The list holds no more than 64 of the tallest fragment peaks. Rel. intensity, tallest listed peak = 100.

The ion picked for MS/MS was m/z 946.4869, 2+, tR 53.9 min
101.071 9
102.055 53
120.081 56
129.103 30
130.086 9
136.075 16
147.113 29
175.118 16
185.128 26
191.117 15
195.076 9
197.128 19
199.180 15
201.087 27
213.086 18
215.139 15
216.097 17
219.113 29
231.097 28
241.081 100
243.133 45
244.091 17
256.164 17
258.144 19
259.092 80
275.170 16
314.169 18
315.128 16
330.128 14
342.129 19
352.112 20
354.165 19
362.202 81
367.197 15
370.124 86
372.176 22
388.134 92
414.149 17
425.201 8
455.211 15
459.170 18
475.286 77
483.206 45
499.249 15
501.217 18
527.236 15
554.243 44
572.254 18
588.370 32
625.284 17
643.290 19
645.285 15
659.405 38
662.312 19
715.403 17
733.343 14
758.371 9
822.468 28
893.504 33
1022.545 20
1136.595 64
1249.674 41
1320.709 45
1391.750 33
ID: EEELAALNEAYAILSQK
Confidence: 99%
Other contenders: -
Elemental formula: C83H134N20O30; Error: +0.9 ppm; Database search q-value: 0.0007; From protein: Uncharacterized protein (PCOR1329_LOCUS10632, A0ABN9QC43); Stretches of unproven order: none
Peak identities:
* 241.081 = b2-H2O
* 388.134 = b3
* 370.124 = b3-H2O
* 362.202 = y3
* 259.092 = b2
* 475.286 = y4
* 1136.595 = y10
* 102.055 = a1
* 483.206 = b4-H2O
* 1320.709 = y12
* 243.133 = internal EL
* 554.243 = b5-H2O
* 1249.674 = y11
* 659.405 = y6
* 1391.750 = y13
* 893.504 = y8
* 588.370 = y5
* 129.103 = y1-H2O
* 147.113 = y1
* 231.097 = a2
* 822.468 = y7
* 201.087 = internal EA
* 185.128 = internal LA
* 372.176 = internal EEL
* 1022.545 = y9
* 643.290 = b6
* 354.165 = internal EEL-H2O
* 258.144 = y2-NH3
* 572.254 = b5
* 501.217 = b4
* 314.169 = internal ELA
* 625.284 = b6-H2O
* 256.164 = internal LAA
* 216.097 = internal SQ
* 244.091 = internal NE
* 275.170 = y2
* 315.128 = internal NEA
* 136.075 = imm. Y
* 215.139 = internal EL-CO
* 101.071 = imm. Q
* 130.086 = y1-NH3

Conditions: The sample derives from Prorocentrum donghaiense. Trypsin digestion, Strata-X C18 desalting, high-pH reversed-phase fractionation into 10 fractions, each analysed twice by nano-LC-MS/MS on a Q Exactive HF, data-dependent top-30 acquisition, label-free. Sample details: material: cells (field phytoplankton); setting: coastal sea, dinoflagellate bloom area; extract: tryptic peptides, high-pH reversed-phase fraction. The enzyme used for digestion was trypsin. Recorded with HCD fragmentation (instrument: Q Exactive HF).